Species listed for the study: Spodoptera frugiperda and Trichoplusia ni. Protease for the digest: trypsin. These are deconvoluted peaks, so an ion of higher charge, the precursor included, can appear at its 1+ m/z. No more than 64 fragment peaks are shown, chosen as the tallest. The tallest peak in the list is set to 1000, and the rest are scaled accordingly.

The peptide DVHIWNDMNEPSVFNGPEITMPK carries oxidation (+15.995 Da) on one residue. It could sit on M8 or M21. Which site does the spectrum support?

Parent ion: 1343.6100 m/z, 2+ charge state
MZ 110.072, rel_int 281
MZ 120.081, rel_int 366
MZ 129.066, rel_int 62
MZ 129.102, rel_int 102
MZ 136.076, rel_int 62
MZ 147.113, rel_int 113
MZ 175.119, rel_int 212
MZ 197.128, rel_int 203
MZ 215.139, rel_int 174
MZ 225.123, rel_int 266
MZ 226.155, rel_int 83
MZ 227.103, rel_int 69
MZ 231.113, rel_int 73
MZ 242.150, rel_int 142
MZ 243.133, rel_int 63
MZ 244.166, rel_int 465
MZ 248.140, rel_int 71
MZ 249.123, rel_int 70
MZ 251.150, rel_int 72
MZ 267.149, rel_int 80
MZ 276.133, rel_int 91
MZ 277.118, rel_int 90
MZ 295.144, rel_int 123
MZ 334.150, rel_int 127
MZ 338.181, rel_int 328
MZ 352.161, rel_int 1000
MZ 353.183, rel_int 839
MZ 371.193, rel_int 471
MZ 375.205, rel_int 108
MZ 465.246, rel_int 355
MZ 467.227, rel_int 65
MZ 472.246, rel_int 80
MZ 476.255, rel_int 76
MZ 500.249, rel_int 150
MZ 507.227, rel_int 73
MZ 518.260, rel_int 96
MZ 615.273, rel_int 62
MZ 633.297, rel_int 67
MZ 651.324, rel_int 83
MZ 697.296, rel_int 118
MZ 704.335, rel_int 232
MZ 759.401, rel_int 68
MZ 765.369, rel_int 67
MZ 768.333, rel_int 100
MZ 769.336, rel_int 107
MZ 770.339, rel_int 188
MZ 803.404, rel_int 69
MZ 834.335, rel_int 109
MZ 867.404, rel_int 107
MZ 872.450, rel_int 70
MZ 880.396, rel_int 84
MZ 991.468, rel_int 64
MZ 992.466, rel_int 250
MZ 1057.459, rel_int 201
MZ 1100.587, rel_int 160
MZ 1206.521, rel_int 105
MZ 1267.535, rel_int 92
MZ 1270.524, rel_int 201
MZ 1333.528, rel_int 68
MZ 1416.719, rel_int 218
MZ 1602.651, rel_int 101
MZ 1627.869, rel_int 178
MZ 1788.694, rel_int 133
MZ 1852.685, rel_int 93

M8 fits y3 at 375.205, b10 at 1270.524 and y13 at 1416.719; the alternative, M21, fails to. The modification sits at M8, so the peptide is DVHIWNDM(ox)NEPSVFNGPEITMPK.

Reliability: 85%
Matched peaks: imm. H = 110.072; imm. F = 120.081; y1-H2O = 129.102; y1 = 147.113; y2-H2O = 226.155; y2 = 244.166; b3-H2O = 334.150; b3 = 352.161; y3 = 375.205; b4 = 465.246; y4 = 476.255; b5 = 651.324; b6 = 765.369; b13-H2O++ = 768.333; y8 = 872.450; b7 = 880.396; b10-CH4SO = 1206.521; b10 = 1270.524; y13 = 1416.719